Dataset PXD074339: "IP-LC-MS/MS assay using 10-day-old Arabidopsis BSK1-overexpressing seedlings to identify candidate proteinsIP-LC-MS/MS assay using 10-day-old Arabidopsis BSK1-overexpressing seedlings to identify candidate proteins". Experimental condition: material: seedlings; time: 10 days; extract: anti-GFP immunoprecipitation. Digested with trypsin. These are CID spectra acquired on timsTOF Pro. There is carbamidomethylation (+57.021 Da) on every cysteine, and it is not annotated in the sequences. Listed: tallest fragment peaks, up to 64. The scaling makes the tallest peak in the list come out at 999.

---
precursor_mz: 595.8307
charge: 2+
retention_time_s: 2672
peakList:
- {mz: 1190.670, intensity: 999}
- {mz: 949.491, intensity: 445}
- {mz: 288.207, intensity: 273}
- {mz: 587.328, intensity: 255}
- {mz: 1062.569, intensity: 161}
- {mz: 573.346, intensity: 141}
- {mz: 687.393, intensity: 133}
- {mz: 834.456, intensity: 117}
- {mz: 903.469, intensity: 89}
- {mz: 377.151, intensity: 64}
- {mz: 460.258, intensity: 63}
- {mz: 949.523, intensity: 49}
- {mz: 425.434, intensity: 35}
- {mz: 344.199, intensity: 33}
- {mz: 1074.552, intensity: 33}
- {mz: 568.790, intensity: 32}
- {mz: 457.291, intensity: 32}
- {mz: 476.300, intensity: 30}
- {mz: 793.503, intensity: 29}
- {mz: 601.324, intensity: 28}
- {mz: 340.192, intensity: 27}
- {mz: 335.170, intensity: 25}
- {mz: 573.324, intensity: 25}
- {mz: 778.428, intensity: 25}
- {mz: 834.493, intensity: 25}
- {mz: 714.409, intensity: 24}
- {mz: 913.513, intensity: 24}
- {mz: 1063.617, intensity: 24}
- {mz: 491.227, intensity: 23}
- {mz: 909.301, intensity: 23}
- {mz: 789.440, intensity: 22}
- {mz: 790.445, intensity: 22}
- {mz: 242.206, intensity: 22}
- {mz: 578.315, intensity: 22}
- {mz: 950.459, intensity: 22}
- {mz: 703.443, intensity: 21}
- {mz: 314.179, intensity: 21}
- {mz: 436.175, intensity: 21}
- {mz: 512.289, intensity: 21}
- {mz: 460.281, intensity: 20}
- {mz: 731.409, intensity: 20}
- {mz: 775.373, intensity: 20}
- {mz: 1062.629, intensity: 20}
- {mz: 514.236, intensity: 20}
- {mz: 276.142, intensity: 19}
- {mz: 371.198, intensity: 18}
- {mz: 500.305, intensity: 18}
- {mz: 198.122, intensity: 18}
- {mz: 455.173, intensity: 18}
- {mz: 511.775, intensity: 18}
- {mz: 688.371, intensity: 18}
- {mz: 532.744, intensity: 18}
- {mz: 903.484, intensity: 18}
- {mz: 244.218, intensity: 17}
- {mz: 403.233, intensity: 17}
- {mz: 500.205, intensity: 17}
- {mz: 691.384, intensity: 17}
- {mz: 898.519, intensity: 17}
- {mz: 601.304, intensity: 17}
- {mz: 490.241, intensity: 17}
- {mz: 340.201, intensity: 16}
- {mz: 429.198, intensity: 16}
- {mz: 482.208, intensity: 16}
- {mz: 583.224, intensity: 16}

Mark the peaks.
288.21 = y2, 340.19 = b3-NH3, 344.20 = y6 2+, 377.15 = DFN internal, 403.23 = y3, 460.26 = y4, 573.35 = y5, 587.33 = precursor-NH3 2+, 601.30 = b5-NH3, 687.39 = y6, 731.41 = b6, 834.46 = y7, 903.47 = b8, 949.49 = y8, 1062.57 = y9, 1190.67 = precursor

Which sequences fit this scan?
KLDFNLGDLR
Chance of being right: 0.99
Runners-up: nothing close

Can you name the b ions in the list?
b6 and b8.

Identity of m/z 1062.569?
The ion y9 accounts for m/z 1062.569: the last 9 residues (LDFNLGDLR), charge 1+.